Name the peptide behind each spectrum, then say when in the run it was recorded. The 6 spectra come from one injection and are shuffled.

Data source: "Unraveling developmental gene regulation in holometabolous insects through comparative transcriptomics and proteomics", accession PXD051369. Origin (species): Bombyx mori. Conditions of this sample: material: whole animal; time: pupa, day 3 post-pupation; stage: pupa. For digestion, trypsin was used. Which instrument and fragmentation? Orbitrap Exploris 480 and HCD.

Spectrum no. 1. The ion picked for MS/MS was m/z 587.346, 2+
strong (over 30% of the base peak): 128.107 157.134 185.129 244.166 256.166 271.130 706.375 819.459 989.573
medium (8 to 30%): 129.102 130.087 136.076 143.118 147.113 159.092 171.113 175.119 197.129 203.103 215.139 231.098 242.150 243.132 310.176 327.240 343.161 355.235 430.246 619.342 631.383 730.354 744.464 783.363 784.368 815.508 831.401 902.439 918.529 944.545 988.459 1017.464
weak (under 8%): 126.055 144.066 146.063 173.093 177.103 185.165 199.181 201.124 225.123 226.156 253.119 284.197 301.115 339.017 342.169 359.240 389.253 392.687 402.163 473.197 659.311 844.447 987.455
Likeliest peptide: AIAVLSTETIR - 99%
Assignments:
143.118 → int AV-CO
157.134 → a2
171.113 → int AV
175.119 → y1
185.129 → b2
197.129 → int TI-H2O
201.124 → int LS
203.103 → int TE-CO
215.139 → int TI
231.098 → int TE
256.166 → b3
284.197 → int IAV
310.176 → y5++
327.240 → a4
355.235 → b4
389.253 → y3
619.342 → y5
706.375 → y6
819.459 → y7
918.529 → y8
989.573 → y9
RT: 74.9 min

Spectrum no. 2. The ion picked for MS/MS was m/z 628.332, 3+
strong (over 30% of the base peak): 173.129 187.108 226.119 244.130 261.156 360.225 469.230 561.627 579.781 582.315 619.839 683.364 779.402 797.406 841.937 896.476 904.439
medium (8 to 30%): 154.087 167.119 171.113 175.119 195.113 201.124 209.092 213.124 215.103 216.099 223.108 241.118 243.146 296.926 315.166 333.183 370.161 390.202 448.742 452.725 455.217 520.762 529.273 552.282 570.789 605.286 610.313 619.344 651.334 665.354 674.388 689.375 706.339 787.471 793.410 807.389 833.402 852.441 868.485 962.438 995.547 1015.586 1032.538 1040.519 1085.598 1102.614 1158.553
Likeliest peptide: TVPPEEVVKPTTAETER - 99%
Assignments:
173.129 → a2
175.119 → y1
201.124 → b2
452.725 → y8++
529.273 → y14+++
561.627 → y15+++
605.286 → y5
706.339 → y6
793.410 → y14++
807.389 → y7
841.937 → y15++
904.439 → y8
1032.538 → y9
RT: 51.0 min

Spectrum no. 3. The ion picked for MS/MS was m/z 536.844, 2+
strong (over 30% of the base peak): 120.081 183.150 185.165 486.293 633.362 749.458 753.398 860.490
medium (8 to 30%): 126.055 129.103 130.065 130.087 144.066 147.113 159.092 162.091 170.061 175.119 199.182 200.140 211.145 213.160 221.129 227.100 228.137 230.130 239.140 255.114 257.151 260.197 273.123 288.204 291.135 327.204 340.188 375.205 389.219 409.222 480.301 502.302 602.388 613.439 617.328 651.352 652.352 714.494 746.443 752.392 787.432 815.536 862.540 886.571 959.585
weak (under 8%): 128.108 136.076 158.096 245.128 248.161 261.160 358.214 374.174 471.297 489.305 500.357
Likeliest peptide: IPIFIQITK - 99%
Assignments:
120.081 → immonium F
129.103 → y1-H2O
130.087 → y1-NH3
147.113 → y1
183.150 → a2
211.145 → b2
248.161 → y2
358.214 → int PIF
389.219 → int FIQ
471.297 → b4
480.301 → y8++
489.305 → y4
502.302 → int IFIQ
602.388 → y5
749.458 → y6
862.540 → y7
959.585 → y8
Looks chimeric with: LVNLFPEIK (2+), giving b2 213.160, y2 260.197, b3 327.204, y4 486.293, y5 633.362, y6 746.443, y7 860.490
RT: 100.3 min

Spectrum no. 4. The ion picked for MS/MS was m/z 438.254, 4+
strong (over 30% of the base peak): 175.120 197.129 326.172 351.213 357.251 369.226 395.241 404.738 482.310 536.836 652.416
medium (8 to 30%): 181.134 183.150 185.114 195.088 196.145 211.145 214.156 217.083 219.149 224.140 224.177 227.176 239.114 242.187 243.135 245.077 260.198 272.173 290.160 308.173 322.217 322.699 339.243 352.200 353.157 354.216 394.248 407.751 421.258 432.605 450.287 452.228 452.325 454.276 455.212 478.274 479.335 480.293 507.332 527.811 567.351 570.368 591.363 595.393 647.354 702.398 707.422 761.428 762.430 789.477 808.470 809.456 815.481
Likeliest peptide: KLPLDEFVTHNVPLK - 99%
Assignments:
224.177 → b2-H2O
242.187 → b2
260.198 → y2
322.217 → b3-NH3
326.172 → int PLD
339.243 → b3
353.157 → int THN
354.216 → y6++
357.251 → y3
404.738 → y7++
452.228 → int VTHN
452.325 → b4
454.276 → y8++
455.212 → int PLDE
527.811 → y9++
567.351 → b5
570.368 → y5
707.422 → y6
808.470 → y7
Looks chimeric with: QLLGIHGLLPPR (3+), giving y1 175.120, y2 272.173, y3 369.226, y4 482.310, y5 595.393, y6 652.416, y7 789.477
RT: 86.5 min

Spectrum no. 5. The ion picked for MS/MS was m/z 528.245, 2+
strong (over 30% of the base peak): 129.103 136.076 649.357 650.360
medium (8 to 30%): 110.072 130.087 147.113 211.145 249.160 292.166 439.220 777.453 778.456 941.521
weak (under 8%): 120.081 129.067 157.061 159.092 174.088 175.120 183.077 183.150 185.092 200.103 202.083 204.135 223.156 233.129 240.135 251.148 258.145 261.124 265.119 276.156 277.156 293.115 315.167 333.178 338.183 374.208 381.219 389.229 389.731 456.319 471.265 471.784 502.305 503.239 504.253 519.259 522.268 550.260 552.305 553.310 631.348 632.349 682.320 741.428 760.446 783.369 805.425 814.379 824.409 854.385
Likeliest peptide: NSATYWEGK - 99%
Assignments:
129.103 → y1-H2O
130.087 → y1-NH3
136.076 → immonium Y
147.113 → y1
159.092 → immonium W
174.088 → a2
202.083 → b2
204.135 → y2
315.167 → y3-H2O
333.178 → y3
519.259 → y4
682.320 → y5
783.369 → y6
Looks chimeric with: LYKPLYEK (2+), giving y2 276.156, b2 277.156, y3 439.220, b4 502.305, y4 552.305, y5 649.357, y6 777.453, b6 778.456
RT: 42.6 min

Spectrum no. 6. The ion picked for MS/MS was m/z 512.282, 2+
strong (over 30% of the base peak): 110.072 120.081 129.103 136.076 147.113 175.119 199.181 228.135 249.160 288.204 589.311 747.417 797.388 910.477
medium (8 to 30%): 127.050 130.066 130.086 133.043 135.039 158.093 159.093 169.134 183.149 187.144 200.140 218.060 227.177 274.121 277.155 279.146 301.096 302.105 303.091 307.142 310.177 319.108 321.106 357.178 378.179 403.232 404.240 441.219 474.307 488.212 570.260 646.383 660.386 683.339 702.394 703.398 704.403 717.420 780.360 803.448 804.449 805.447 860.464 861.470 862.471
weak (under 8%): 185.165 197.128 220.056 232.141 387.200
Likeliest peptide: LINLEMYK - 99%
Assignments:
129.103 → y1-H2O
130.086 → y1-NH3
136.076 → immonium Y
147.113 → y1
199.181 → a2
227.177 → b2
310.177 → y2
357.178 → int NLE
441.219 → y3
570.260 → y4
683.339 → y5
780.360 → y6-NH3
797.388 → y6
910.477 → y7
RT: 79.2 min